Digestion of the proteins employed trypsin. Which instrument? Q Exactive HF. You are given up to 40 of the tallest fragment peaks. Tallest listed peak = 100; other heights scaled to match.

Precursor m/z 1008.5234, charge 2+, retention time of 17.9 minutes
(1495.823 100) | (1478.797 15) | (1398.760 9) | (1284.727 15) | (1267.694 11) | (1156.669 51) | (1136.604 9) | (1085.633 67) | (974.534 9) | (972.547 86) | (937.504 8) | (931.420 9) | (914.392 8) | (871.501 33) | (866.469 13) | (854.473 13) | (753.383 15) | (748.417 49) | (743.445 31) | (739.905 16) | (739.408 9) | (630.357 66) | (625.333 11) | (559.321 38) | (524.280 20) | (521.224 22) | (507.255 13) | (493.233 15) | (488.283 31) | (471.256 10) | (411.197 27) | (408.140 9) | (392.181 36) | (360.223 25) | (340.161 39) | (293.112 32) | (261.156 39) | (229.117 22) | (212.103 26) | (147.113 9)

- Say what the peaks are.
  147.113: y(1), 212.103: int(PN), 229.117: b(2), 261.156: y(2), 340.161: int(QPN), 360.223: y(3), 392.181: b(3), 471.256: y(4)-NH3, 488.283: y(4), 559.321: y(5), 630.357: y(6), 739.905: y(14)-H2O++, 743.445: y(7), 854.473: y(8)-NH3, 871.501: y(8), 914.392: b(8)-NH3, 931.420: b(8), 972.547: y(9), 1085.633: y(10), 1156.669: y(11), 1267.694: y(12)-H2O, 1478.797: y(14)-H2O

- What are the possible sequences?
  LDYQPNEALTQIAAQVNK
Reliability: firm

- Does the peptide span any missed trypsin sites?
  Missed sites: 0.

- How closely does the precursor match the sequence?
  The deviation from the calculated m/z of 1008.5235 is -0.1 ppm.

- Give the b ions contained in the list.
  b2, b3 and b8.